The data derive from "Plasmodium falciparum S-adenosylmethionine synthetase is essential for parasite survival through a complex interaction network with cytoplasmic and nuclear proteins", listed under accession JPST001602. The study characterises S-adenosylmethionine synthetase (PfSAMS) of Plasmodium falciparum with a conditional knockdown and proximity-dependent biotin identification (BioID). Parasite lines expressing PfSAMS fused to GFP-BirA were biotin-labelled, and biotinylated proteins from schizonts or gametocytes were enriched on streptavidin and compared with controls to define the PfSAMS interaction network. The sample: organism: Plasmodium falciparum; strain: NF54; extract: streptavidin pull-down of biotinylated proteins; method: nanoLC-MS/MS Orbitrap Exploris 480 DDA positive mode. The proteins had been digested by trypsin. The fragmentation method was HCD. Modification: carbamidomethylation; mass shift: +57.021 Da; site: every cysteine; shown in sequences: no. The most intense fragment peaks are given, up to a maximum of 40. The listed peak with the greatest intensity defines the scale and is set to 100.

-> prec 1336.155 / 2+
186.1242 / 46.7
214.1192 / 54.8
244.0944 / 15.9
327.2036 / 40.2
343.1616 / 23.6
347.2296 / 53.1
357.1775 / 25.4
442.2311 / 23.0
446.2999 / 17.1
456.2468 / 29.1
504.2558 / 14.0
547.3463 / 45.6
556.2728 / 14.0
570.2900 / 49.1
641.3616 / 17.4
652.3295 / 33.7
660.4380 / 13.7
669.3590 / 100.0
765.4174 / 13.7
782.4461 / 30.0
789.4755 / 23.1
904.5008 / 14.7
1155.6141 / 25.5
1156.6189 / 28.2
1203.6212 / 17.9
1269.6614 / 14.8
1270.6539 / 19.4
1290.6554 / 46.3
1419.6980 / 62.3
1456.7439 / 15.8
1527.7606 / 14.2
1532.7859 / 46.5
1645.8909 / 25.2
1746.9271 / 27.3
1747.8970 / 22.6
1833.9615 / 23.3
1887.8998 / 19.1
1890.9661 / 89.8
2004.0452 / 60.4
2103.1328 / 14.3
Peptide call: NIDTNNISCLAWNPINDIVASGNR
Match probability: 60%
Other candidates: n/a
Observed mass: 2670.295 Da
Marked peaks:
343.1616	b3
504.2558	y5
1155.6141	y11
1156.6189	y11 iso1
1269.6614	y12
1270.6539	y12 iso1
Probable co-eluting peptide: NVIDQVIGSTLIESNNADEITVTVK/2 at m/z 1336.71, with b2 214.1192, b3 327.2036, y3 347.2296, b4 442.2311, y4 446.2999, y5 547.3463, b5 570.2900, b6 669.3590, b7 782.4461, y7 789.4755, y8 904.5008, y11 1203.6212, y12 1290.6554, y13 1419.6980, y14 1532.7859, y18 1890.9661, y19 2004.0452